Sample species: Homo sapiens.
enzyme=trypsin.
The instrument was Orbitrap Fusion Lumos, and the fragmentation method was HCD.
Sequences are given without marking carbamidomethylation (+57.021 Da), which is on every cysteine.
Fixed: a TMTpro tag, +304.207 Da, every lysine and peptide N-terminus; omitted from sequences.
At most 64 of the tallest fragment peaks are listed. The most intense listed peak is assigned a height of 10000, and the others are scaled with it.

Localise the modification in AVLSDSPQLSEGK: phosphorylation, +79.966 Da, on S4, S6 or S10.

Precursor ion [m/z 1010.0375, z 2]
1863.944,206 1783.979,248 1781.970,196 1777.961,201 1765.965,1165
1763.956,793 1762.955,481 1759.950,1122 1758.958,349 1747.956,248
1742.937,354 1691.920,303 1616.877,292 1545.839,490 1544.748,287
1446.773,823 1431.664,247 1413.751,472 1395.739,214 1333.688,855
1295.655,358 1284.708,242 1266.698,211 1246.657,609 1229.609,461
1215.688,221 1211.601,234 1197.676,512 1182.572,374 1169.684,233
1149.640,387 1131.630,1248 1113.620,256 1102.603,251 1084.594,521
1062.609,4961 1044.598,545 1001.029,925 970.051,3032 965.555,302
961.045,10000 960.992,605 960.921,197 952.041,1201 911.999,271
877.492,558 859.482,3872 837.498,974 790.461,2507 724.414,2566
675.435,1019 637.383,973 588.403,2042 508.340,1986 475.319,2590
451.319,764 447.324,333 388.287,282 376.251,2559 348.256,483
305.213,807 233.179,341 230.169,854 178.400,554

S6 accounts for b4 at 675.435, b5 at 790.461 and y8 at 1229.609, which S4 cannot do. Compatible with y4 at 724.414, y5 at 837.498 and y7 at 1062.609: S6. Not compatible: S10. With the modification at S6, the peptide reads AVLSDS[Phospho]PQLSEGK.

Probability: 0.99
Ion assignments: tag ion at 305.213, a1 at 348.256, b1 at 376.251, a2 at 447.324, y1 at 451.319, b2 at 475.319, y2 at 508.340, b3 at 588.403, y3 at 637.383, b4 at 675.435, y4 at 724.414, b5 at 790.461, y5 at 837.498, b6-98 at 859.482, parent-98^2 at 961.045, y6 at 965.555, parent-18^2 at 1001.029, y7-18 at 1044.598, y7 at 1062.609, b8-98 at 1084.594, y8-98 at 1131.630, b8 at 1182.572, b9-98 at 1197.676, y8-18 at 1211.601, y8 at 1229.609, y9-98 at 1246.657, b10-98 at 1284.708, b9 at 1295.655, y10-98 at 1333.688, b11-98 at 1413.751, y10 at 1431.664, y11-98 at 1446.773, y11 at 1544.748, y12-98 at 1545.839